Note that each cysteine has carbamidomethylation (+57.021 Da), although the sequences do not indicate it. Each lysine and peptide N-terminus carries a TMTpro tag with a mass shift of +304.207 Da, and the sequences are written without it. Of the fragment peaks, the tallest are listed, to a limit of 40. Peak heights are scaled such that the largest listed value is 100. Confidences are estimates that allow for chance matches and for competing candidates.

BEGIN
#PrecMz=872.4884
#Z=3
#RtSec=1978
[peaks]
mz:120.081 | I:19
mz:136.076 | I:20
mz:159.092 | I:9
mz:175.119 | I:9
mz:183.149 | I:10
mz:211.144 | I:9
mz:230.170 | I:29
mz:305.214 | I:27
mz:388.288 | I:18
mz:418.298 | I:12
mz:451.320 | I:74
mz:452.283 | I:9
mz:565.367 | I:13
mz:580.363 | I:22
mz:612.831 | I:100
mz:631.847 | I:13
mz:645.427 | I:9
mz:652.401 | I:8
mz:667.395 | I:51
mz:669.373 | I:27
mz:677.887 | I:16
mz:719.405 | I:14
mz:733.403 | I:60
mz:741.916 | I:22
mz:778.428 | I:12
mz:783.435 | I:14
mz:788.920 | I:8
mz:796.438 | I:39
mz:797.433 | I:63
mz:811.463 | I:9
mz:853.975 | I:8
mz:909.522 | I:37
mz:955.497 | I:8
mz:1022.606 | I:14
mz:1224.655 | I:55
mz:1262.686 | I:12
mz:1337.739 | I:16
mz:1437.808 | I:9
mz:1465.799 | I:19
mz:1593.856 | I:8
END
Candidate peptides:
  RLEAAYTDLQQILESEK: 98%
Formula: C103[13C]14H193N25[15N]4O37
Calculated monoisotopic mass: 2614.4463 Da
Matched intensity: 72%
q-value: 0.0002
From protein: Tubulin-specific chaperone A (Tbca, P48428)
Organism: Mus musculus
Order not fixed by the main ion series: R1-D8
Fragment ions:
* 612.831 = b8++
* 451.320 = y1
* 797.433 = b11++
* 733.403 = b10++
* 1224.655 = b8
* 667.395 = y3
* 796.438 = y4
* 909.522 = y5
* 669.373 = b9++
* 305.214 = intact tag
* 580.363 = y2
* 136.076 = immonium Y
* 1465.799 = b10
* 1337.739 = b9
* 1022.606 = y6
* 778.428 = y4-H2O
* 1437.808 = a10
* 853.975 = b12++
* 1593.856 = b11
* 788.920 = b11-NH3++

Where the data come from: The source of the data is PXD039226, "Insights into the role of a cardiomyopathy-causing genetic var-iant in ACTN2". Origin (species): Mus musculus. The sample: strain: C57BL/6J; material: embryonic heart ventricle; time: embryonic day 15.5; multiplexed genotypes: wild type and homozygous Actn2 p.Met228Thr (6 each). The sample was digested using trypsin. Mass spectrometer used: Q Exactive HF.